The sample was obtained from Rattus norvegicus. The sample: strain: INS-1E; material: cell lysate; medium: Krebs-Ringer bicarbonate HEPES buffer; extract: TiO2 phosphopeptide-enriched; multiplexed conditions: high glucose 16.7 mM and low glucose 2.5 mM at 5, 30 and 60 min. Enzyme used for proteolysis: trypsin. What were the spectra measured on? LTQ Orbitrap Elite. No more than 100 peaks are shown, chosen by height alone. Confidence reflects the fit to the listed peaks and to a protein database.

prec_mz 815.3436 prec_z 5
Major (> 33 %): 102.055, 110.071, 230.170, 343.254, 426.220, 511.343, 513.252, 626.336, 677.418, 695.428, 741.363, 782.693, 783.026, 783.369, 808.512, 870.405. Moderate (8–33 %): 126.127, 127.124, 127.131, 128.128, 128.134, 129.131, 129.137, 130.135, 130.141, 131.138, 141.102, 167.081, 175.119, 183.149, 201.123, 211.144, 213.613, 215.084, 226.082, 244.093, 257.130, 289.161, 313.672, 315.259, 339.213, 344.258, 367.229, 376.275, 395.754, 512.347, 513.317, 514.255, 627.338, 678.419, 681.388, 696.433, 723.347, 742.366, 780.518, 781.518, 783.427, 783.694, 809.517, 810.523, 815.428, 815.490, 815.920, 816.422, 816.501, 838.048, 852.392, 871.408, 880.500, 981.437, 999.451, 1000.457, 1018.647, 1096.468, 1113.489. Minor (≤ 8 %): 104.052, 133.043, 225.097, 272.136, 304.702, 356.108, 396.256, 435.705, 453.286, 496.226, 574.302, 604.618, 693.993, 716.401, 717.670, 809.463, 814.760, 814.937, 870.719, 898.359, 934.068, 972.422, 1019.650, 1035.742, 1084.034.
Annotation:
102.055	E immonium
104.052	M immonium
110.071	H immonium
126.127	reporter ion
127.124	reporter ion
127.131	reporter ion
128.128	reporter ion
128.134	reporter ion
129.131	reporter ion
129.137	reporter ion
130.135	reporter ion
130.141	reporter ion
131.138	reporter ion
133.043	C(cam) immonium
175.119	y1
183.149	internal LP-CO
201.123	internal SL
211.144	internal LP
213.613	y3^2
225.097	internal SH
226.082	internal EN-H2O
230.170	whole tag
244.093	internal EN
257.130	y4^2
272.136	y2-NH3
289.161	y2
313.672	y5^2
315.259	a1
343.254	b1
344.258	b1 M+1
426.220	y3
435.705	y7^2
496.226	y4-NH3
511.343	b3
512.347	b3 M+1
513.252	y4
514.255	y4 M+1
626.336	y5
627.338	y5 M+1
677.418	b5-H2O
678.419	b5-H2O M+1
695.428	b5
696.433	b5 M+1
723.347	y6-H2O
741.363	y6
742.366	y6 M+1
780.518	a6
781.518	a6 M+1
808.512	b6
809.517	b6 M+1
810.523	b6 M+2
852.392	y7-H2O
870.405	y7
871.408	y7 M+1
981.437	y8-H2O
999.451	y8
1000.457	y8 M+1
1018.647	b8
1019.650	b8 M+1
1096.468	y9-NH3
1113.489	y9
Call: [TMT6plex]-LPAPSLPLMM[Oxidation]EGNGN[Deamidated]GHEHC[Carbamidomethyl]S[Phospho]DC[Carbamidomethyl]ENEEDISHNR
Certainty: doubtful, 30%
Next best: [TMT6plex]-LPAPSLPLMM[Oxidation]EGN[Deamidated]GNGHEHC[Carbamidomethyl]S[Phospho]DC[Carbamidomethyl]ENEEDISHNR, doubtful, 25%; [TMT6plex]-LPAPSLPLMM[Oxidation]EGNGNGHEHC[Carbamidomethyl]S[Phospho]DC[Carbamidomethyl]ENEEDISHNR via the M+1 peak, doubtful, 15%; [TMT6plex]-LPAPSLPLM[Oxidation]MEGNGNGHEHC[Carbamidomethyl]S[Phospho]DC[Carbamidomethyl]ENEEDISHNR via the M+1 peak, doubtful, 15%
Protein match: Glycylpeptide N-tetradecanoyltransferase 1 (Nmt1, Q8K1Q0) | Position in protein: 11-43